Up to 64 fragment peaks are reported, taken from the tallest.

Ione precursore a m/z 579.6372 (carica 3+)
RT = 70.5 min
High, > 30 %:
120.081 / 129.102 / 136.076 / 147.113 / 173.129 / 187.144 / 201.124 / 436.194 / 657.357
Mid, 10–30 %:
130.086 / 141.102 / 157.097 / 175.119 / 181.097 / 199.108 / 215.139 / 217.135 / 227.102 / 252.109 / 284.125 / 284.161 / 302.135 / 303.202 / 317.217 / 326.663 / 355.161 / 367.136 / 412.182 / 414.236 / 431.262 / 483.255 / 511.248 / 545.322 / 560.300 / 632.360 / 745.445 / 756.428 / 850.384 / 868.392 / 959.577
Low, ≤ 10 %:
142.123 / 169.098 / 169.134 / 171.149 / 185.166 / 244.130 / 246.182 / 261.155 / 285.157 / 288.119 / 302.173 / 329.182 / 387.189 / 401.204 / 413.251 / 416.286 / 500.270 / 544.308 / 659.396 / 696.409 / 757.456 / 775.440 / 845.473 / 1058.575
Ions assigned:
m/z 147.113: y1
m/z 246.182: y2
m/z 303.202: y3
m/z 431.262: y4
m/z 560.300: y5
m/z 657.357: y6
m/z 329.182: y6++
m/z 756.428: y7
m/z 436.194: b4
m/z 868.392: b8
m/z 129.102: y1-H2O
m/z 130.086: y1-NH3
m/z 413.251: y4-H2O
m/z 414.236: y4-NH3
m/z 850.384: b8-H2O
m/z 157.097: a2
m/z 284.161: internal TSL-H2O
m/z 285.157: internal QGV
m/z 302.173: internal TSL
m/z 355.161: internal PEQ
m/z 412.182: internal PEQG
m/z 511.248: internal PEQGV
m/z 120.081: imm F
Likeliest peptide: PSHNPFTSLVPEQGVK [confident, 99%]
Calculated mass: 1735.8893 Da
Error: +0.3 ppm
Explained intensity: 45%
Bond coverage: 9 of 15
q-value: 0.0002
Organism: Proteus mirabilis
Precursor neutral mass: 1735.890 Da
Residues whose order the peaks leave open: P1-N4, P5-S8

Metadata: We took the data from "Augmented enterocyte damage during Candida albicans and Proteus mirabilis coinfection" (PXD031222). The study's record names Candida albicans and Proteus mirabilis HI4320. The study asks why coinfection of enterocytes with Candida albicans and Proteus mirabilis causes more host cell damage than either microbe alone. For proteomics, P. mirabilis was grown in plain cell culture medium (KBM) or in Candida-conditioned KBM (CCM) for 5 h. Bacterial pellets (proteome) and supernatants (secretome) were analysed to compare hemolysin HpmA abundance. Sample details: strain: HI4320; medium: KBM cell culture medium; treatment: none (unconditioned medium); time: 5 h. The digesting enzyme was trypsin. Spectra from Q Exactive HF.